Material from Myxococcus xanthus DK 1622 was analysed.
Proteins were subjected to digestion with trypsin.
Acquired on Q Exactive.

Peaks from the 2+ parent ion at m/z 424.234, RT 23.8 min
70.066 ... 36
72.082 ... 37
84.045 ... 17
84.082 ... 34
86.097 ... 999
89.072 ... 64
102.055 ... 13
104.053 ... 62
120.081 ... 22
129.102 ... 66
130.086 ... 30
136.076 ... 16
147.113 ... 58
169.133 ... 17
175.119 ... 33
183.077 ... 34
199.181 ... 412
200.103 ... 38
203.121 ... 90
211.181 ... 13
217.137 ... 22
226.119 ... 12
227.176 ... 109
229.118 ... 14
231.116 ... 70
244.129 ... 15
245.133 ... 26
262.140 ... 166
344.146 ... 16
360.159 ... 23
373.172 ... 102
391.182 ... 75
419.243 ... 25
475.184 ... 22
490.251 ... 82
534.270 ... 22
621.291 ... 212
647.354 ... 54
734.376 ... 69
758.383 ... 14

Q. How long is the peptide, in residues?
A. 7 residues.

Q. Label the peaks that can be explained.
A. 147.113 = y1 | 262.140 = y2 | 391.182 = y3 | 490.251 = y4 | 621.291 = y5 | 734.376 = y6 | 227.176 = b2 | 129.102 = y1-H2O | 130.086 = y1-NH3 | 244.129 = y2-H2O | 373.172 = y3-H2O | 199.181 = a2 | 203.121 = int(MV-CO) | 217.137 = int(LM-CO) | 229.118 = int(VE) | 231.116 = int(MV) | 245.133 = int(LM) | 344.146 = int(VED) | 360.159 = int(MVE) | 475.184 = int(MVED) | 72.082 = Imm-V | 84.045 = Imm-E-H2O | 84.082 = Imm-K-NH3 | 86.097 = Imm-L/I | 102.055 = Imm-E | 104.053 = Imm-M

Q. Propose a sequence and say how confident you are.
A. LLMVEDK
Reliability: confident

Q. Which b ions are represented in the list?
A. b2.

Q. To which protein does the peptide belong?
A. ABC transporter, ATP-binding protein (MXAN_0554, Q1DEV0), residues 212 to 218.

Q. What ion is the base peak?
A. m/z 86.097, ion Imm-L/I, the immonium ion of leucine or isoleucine.

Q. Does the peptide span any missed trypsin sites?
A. No missed cleavages.